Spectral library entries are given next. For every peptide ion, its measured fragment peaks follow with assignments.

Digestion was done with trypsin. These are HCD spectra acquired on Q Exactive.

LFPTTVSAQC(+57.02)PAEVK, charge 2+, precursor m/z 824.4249
120.081	71	imm F
129.102	100	y1-H2O
130.086	25	y1-NH3
136.076	12	?
147.113	38	y1
155.082	11	?
169.097	10	internal PA
171.113	54	internal PT-CO
173.129	18	internal TV-CO
181.097	39	internal PT-H2O
185.092	13	?
199.108	47	internal PT
201.123	11	internal TV
233.165	66	a2
240.134	25	?
246.181	36	y2
261.160	22	b2
262.140	14	?
264.134	34	?
282.145	96	internal PTT-H2O
298.140	34	internal PAE
300.155	39	internal PTT
357.213	14	y3-H2O
371.229	15	?
381.213	25	?
397.208	20	internal PAEV
399.224	15	internal PTTV
458.170	14	internal C(+57.02)PAE
543.315	67	y5
694.348	12	y13 2+
703.345	33	y6
814.378	14	y7-NH3
831.403	11	y7
866.903	13	?
902.441	24	y8
989.472	73	y9
1088.540	23	y10
1189.589	23	y11
1290.637	10	y12
1305.632	11	?
Confidence: 99%

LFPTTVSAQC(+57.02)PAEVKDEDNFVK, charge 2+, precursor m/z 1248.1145
171.113	15	?
173.129	12	?
181.097	24	?
199.108	26	?
233.165	32	a2
234.124	14	?
238.119	11	?
243.134	16	?
246.181	16	y2
261.160	20	b2
262.119	17	?
264.134	53	?
282.145	100	internal PTT-H2O
298.140	16	internal PAE
300.156	29	internal PTT
353.218	13	?
371.229	15	?
372.193	12	?
381.213	37	?
399.224	26	internal PTTV
409.187	21	?
486.257	14	internal PTTVS
507.293	30	y4
539.283	12	?
546.246	31	?
622.320	12	y5
751.363	16	y6
758.324	18	?
866.388	23	y7
886.407	29	?
994.485	22	y8
1093.554	16	y9
1118.035	40	y20 2+
1390.687	51	y12
1550.718	22	y13
1661.751	14	y14-NH3
1749.809	12	y15
1771.809	15	?
1772.811	20	?
1836.846	24	y16
Confidence: 99%